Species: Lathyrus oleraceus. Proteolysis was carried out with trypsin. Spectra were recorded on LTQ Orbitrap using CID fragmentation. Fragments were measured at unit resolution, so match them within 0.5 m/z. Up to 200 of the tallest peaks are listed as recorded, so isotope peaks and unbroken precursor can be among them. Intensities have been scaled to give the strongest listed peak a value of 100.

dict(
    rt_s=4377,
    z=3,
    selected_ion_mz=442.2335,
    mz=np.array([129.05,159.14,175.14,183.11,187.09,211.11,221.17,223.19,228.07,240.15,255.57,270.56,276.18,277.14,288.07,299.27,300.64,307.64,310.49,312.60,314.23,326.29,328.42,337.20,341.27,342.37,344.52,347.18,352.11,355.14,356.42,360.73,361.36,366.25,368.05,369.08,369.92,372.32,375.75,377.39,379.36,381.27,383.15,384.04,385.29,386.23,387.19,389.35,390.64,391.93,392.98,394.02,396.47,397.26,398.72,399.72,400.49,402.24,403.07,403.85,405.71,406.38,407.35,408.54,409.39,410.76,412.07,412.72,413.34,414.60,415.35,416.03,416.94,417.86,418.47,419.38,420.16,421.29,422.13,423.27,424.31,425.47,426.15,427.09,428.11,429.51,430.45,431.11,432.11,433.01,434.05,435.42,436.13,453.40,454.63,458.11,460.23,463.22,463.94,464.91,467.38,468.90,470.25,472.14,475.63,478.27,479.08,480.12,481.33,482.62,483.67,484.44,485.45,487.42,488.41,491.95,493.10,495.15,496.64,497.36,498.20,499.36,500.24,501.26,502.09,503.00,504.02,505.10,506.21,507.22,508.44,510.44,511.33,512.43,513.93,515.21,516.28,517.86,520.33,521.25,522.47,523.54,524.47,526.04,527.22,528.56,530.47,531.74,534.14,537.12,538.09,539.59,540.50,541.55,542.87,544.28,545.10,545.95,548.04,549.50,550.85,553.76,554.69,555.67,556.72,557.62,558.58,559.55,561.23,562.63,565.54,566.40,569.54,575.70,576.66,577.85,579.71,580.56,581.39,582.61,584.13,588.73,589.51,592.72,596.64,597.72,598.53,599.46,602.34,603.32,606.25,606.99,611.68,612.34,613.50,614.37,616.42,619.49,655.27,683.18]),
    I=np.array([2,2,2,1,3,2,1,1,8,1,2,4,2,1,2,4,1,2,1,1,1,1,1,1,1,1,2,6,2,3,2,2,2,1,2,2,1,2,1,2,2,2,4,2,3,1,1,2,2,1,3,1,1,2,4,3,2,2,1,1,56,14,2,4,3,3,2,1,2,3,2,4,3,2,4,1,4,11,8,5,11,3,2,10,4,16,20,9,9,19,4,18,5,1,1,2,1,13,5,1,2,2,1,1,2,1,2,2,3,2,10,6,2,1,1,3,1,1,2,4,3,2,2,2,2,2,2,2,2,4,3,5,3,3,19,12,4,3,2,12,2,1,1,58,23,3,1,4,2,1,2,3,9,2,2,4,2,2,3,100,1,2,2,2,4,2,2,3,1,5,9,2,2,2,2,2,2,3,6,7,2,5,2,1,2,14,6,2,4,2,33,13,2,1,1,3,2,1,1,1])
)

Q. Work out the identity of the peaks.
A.
- y1, 175.14
- b2, 228.07
- y3, 347.18
- y7²⁺, 405.71
- y8²⁺, 463.22
- y9²⁺, 513.93
- b5, 515.21
- b5 13C, 516.28
- y10-H2O²⁺, 540.50
- y10²⁺, 549.50
- y5, 581.39
- y11²⁺, 606.25

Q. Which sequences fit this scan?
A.
* INATDTKAYATR (confidence 0.99)

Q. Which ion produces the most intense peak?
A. At m/z 549.50: y10²⁺, corresponding to the last 10 residues (ATDTKAYATR), charge 2+.